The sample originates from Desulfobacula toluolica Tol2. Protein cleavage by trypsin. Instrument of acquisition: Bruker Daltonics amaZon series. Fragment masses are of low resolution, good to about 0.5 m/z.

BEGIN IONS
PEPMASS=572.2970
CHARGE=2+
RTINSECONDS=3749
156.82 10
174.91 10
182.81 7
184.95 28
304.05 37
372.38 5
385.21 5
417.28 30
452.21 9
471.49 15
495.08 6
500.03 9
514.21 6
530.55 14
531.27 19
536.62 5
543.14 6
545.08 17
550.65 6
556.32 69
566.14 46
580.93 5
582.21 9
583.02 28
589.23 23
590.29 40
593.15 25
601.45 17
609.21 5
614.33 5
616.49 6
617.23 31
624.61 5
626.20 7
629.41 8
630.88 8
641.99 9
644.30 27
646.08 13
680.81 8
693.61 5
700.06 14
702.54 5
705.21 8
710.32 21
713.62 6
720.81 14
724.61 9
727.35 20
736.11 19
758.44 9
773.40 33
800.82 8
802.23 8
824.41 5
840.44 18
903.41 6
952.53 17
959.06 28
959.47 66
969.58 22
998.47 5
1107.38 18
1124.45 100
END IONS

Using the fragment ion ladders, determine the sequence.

From precursor m/z 572.2970 and charge 2+, the neutral mass comes to 1142.579 Da.

y series, read from the C-terminus, beginning at water plus a proton (19.018):
y1 174.91: +155.89 = R
y2 304.05: +129.14 = E
y3 417.28: +113.23 = L/I
y4 530.55: +113.27 = L/I
y5 644.30: +113.75 = N
y6 773.40: +129.10 = E
y? 959.47: +186.07 = possibly W, or A + D, or E + G, or S + V (order not shown)
Spacing between the final y ion and MH+: 184.12 = possibly A + L/I, or P + S (order not shown)

Starting from a proton (1.007), the b series reads from the N-terminus:
b2 184.95: +183.94 = possibly A + L/I, or P + S (order not shown)
b? 500.03: +315.08 = possibly E + W (order not shown)
b? 614.33: +114.30 = N
b? 727.35: +113.02 = L/I
b? 840.44: +113.09 = L/I
b? 969.58: +129.14 = E
Going from the last b ion to the whole peptide (MH+ minus water): 156.00 = R

These singly charged ions give only part of the sequence: [183.94 Da][186.07 Da]ENLLER. Leu and Ile weigh the same, so both are written L.

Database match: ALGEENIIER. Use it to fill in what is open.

The gap of 183.94 is AL, calculated 184.121.
The gap of 186.07 is GE, calculated 186.064.
Peptide mass: 1142.593 Da (calculated).

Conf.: almost certain
Interpreted peaks: 959.47 y8, 304.05 y2, 773.40 y6, 417.28 y3, 184.95 b2, 644.30 y5, 969.58 b9, 710.32 b7-NH3, 727.35 b7, 840.44 b8, 952.53 b9-NH3, 530.55 y4, 174.91 y1, 500.03 b5, 626.20 y5-H2O, 614.33 b6